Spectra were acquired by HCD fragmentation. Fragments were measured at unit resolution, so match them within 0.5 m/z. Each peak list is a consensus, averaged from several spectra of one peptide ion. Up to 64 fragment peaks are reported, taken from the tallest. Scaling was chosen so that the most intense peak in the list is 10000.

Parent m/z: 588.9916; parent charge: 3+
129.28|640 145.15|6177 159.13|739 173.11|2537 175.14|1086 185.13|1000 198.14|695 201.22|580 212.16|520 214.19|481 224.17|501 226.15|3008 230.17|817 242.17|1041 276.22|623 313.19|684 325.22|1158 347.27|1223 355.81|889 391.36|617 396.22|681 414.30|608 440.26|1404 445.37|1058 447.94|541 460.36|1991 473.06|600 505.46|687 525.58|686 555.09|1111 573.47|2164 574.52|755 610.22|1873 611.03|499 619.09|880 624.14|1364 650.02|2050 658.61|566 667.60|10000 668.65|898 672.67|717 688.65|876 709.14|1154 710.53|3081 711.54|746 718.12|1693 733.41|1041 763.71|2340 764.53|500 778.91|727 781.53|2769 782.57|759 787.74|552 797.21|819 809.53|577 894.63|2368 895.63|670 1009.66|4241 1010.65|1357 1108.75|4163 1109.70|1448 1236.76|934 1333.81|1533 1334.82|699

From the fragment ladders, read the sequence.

Neutral mass 1763.953 Da (precursor m/z 588.9916, 3+).

For the y series, read from the C-terminus and start from water plus a proton (19.018):
y1 175.14: +156.12 = R
y2 276.22: +101.08 = T
y3 347.27: +71.05 = A
y4 460.36: +113.09 = L/I
y5 573.47: +113.11 = L/I
y6 710.53: +137.06 = H
y7 781.53: +71.00 = A
y8 894.63: +113.10 = L/I
y9 1009.66: +115.03 = D
y10 1108.75: +99.09 = V
y11 1236.76: +128.01 = K/Q
y12 1333.81: +97.05 = P
Whole peptide (MH+) minus the last y ion: 431.15 = an open gap

The b-ion series, read from the N-terminus, with a start of 1.007 (one proton):
b2 173.11: +172.10 = a gap that could be A + T, or D + G
b3 230.17: +57.06 = G

b 230.17 plus y 1333.81 differs from the neutral mass plus two protons by 201.99 = a gap that could be A + M, or C + V, or D + S, or T + T

Result: <gap 172.10>G<gap 201.99>P(K/Q)VDLAHLLATR, incomplete where a mass is shown. I and L are not distinguished.

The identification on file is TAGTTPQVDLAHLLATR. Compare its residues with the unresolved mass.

TA accounts for the 172.10 gap (calc. 172.085).
TT accounts for the 201.99 gap (calc. 202.095).
Calculated mass 1763.953 Da; observed 1763.953 Da.

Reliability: 0.99
Peak identities: 667.60 = y12++; 145.15 = a2+; 1009.66 = y9+; 1108.75 = y10+; 710.53 = y6+; 781.53 = y7+; 173.11 = b2+; 894.63 = y8+; 573.47 = y5+; 460.36 = y4+; 718.12 = y13++; 1333.81 = y12+; 1109.70 = y10+ isotope; 1010.65 = y9+ isotope; 347.27 = y3+; 709.14 = y13-H2O++; 555.09 = y10++; 175.14 = y1+; 445.37 = y12+++; 1236.76 = y11+; 355.81 = y6++; 619.09 = y11++; 797.21 = y15++; 230.17 = b3+; 782.57 = y7+ isotope; 574.52 = y5+ isotope; 711.54 = y6+ isotope; 1334.82 = y12+ isotope; 505.46 = y9++; 313.19 = b4-H2O+; 895.63 = y8+ isotope; 276.22 = y2+; 391.36 = y7++; 414.30 = b5-H2O+; 658.61 = y12-H2O++; 447.94 = y8++; 212.16 = b3-H2O+